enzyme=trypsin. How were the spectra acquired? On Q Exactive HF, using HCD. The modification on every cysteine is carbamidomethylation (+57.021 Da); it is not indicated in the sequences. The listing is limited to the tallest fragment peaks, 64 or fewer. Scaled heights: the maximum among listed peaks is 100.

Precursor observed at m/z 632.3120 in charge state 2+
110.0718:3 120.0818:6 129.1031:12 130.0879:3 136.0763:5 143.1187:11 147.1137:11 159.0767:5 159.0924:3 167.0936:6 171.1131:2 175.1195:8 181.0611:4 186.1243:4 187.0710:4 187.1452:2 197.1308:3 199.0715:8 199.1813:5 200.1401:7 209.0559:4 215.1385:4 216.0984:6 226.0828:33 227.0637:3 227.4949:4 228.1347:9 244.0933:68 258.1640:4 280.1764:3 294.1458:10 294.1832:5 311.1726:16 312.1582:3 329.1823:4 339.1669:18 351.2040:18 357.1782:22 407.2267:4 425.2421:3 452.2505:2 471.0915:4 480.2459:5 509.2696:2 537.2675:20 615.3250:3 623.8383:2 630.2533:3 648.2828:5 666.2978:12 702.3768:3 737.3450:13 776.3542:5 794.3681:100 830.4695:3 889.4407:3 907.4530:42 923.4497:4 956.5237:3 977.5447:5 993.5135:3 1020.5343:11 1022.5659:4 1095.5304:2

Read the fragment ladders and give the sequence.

The neutral mass calculated from the precursor m/z 632.3120 and charge 2+ is 1262.609 Da.

y ladder as read from the C-terminus, with water plus a proton (19.018) as the base:
y1 147.1137: +128.0959 = K
y2 294.1832: +147.0695 = F
y3 351.2040: +57.0208 = G
y4 480.2459: +129.0419 = E
y5 537.2675: +57.0216 = G
y7 737.3450: +200.0775 = perhaps A + E (order unknown)
y8 794.3681: +57.0231 = G
y9 907.4530: +113.0849 = L/I
y10 1020.5343: +113.0813 = L/I
Whole peptide (MH+) minus the last y ion: 243.08 = perhaps D + Q, or E + N, or G + W (order unknown)

b ions in order from the N-terminus, measured from a proton (1.007):
b2 244.0933: +243.0860 = perhaps D + Q, or E + N, or G + W (order unknown)
b3 357.1782: +113.0849 = L/I

That gives <gap 243.0860>LLG<gap 200.0775>GEGFK; these steps do not settle the rest. L is written for L/I.

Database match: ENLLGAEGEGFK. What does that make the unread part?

243.0860: EN, 243.086 by calculation
200.0775: AE, 200.080 by calculation
The whole peptide comes to 1262.614 Da, against 1262.609 measured.

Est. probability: 0.99
What each peak is: 120.0818 imm F; 129.1031 y1-H2O; 130.0879 y1-NH3; 143.1187 int. LG-CO; 147.1137 y1; 159.0767 int. EG-CO; 171.1131 int. LG; 187.0710 int. EG; 200.1401 int. NL-CO; 216.0984 a2; 226.0828 b2-H2O; 227.0637 b2-NH3; 228.1347 int. NL; 244.0933 b2; 294.1832 y2; 329.1823 a3; 339.1669 b3-H2O; 351.2040 y3; 357.1782 b3; 452.2505 b4-H2O; 480.2459 y4; 509.2696 b5-H2O; 537.2675 y5; 737.3450 y7; 776.3542 y8-H2O; 794.3681 y8; 889.4407 y9-H2O; 907.4530 y9; 1020.5343 y10